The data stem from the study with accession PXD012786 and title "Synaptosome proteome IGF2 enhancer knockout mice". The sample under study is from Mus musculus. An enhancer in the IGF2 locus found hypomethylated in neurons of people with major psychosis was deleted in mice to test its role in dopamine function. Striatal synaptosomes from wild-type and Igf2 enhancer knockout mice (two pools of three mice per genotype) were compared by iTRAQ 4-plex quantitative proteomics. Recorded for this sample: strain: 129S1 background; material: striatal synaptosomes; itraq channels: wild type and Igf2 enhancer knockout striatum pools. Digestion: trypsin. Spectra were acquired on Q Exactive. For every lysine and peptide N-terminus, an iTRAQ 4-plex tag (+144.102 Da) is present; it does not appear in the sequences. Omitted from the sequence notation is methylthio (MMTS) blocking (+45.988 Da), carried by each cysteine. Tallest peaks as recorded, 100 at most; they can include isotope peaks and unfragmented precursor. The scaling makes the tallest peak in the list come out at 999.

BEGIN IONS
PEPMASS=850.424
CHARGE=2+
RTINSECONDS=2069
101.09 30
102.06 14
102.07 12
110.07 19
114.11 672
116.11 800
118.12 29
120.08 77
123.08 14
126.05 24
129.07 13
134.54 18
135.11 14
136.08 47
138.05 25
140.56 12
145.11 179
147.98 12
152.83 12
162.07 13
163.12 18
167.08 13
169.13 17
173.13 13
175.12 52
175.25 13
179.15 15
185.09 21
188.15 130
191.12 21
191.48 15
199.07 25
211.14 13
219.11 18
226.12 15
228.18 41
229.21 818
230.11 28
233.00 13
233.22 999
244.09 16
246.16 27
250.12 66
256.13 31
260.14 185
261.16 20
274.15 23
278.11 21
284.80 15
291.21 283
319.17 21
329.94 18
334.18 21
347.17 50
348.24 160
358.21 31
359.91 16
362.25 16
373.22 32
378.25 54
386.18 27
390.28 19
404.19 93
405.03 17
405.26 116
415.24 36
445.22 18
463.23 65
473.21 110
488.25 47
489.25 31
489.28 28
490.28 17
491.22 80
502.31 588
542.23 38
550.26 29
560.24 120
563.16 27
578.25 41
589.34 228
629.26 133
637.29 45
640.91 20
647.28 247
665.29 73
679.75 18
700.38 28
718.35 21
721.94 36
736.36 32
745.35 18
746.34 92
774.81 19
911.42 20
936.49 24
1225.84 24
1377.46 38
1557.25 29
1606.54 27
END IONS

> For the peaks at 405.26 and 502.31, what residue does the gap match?
Gap: 97.05 | Match: proline (P) | Residue mass: 97.05

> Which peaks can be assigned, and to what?
291.21 y1 | 348.24 y2 | 405.26 y3 | 502.31 y4 | 589.34 y5 | 936.49 y8 | 260.14 b1 | 347.17 b2 | 404.19 b3 | 491.22 b4 | 578.25 b5 | 665.29 b6 | 911.42 b8 | 700.38 y6-H2O | 386.18 b3-H2O | 473.21 b4-H2O | 560.24 b5-H2O | 647.28 b6-H2O | 746.34 b7-H2O | 319.17 a2 | 463.23 a4 | 550.26 a5 | 637.29 a6 | 167.08 int(SP-H2O) | 185.09 int(SP) | 191.12 int(FA-CO) | 219.11 int(FA) | 334.18 int(SVF) | 102.06 immonium E | 120.08 immonium F | 145.11 whole tag | 114.11 reporter | 116.11 reporter

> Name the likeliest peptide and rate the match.
DSGSSSVFAESPGGK [0.99]

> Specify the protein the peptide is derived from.
SRC kinase signaling inhibitor 1 (Srcin1, Q9QWI6), residues 578 to 592.

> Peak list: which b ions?
b1, b2, b3, b4, b5, b6 and b8.

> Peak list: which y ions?
y1, y2, y3, y4, y5 and y8.